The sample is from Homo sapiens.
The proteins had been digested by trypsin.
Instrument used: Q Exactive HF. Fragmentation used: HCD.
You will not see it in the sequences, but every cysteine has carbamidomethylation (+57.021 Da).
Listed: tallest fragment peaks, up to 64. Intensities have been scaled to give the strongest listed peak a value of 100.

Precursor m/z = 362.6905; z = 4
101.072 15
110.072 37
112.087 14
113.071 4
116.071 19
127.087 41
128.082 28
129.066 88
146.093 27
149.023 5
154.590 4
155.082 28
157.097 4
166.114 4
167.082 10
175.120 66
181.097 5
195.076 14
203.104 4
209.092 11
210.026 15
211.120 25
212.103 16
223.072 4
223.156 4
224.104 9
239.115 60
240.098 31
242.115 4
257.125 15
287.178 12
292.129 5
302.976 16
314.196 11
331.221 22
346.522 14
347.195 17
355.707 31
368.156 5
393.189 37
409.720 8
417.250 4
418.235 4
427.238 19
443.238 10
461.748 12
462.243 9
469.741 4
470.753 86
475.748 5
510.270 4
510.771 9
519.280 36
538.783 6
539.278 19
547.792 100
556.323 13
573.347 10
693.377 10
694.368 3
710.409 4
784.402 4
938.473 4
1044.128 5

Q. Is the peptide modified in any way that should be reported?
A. Yes. Present: methylation on E7.

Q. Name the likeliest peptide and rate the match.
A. QQPGPSE[Methyl]HIERR
Reliability: 90%
Not ruled out: none

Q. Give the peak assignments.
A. 547.792 [y(9)^2], 470.753 [y(7)^2], 175.120 [y(1)], 239.115 [b(2)-18], 127.087 [internal PG-28], 393.189 [b(4)-18], 110.072 [immonium H], 519.280 [y(8)^2], 240.098 [b(2)-17], 355.707 [y(5)^2], 155.082 [internal PG], 331.221 [y(2)], 427.238 [y(6)^2], 539.278 [y(9)-17^2], 347.195 [y(5)-17^2], 101.072 [a(1)], 257.125 [b(2)], 346.522 [y(8)^3], 112.087 [immonium R-17], 556.323 [y(4)-17], 287.178 [y(4)^2], 461.748 [y(7)-18^2], 314.196 [y(2)-17], 573.347 [y(4)], 443.238 [y(3)-17], 693.377 [y(5)-17], 510.771 [y(8)-17^2], 462.243 [y(7)-17^2], 224.104 [internal GPS-18], 538.783 [y(9)-18^2], 368.156 [internal SE[Methyl]H], 242.115 [internal GPS], 510.270 [y(8)-18^2], 418.235 [y(6)-18^2], 166.114 [y(2)^2], 710.409 [y(5)]